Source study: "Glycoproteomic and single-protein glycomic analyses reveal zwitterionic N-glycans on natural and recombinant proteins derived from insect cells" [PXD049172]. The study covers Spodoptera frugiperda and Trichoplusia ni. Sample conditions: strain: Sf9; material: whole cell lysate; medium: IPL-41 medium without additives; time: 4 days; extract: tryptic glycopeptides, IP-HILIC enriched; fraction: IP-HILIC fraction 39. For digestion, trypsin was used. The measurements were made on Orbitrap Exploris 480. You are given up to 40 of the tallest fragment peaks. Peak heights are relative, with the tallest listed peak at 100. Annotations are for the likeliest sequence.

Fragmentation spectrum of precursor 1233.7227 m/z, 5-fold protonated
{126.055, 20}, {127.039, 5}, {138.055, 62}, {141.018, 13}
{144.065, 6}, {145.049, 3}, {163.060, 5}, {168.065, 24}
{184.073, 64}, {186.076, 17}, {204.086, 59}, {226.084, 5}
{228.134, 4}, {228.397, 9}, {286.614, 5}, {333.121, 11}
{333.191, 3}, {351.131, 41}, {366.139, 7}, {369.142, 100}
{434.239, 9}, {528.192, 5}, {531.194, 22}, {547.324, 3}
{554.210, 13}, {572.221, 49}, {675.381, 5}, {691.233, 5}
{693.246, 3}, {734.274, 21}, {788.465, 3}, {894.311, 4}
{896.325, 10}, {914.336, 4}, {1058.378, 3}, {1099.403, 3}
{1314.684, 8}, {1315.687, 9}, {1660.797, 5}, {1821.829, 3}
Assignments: none made
Putative peptide: unassigned
Precursor neutral mass: 6163.577 Da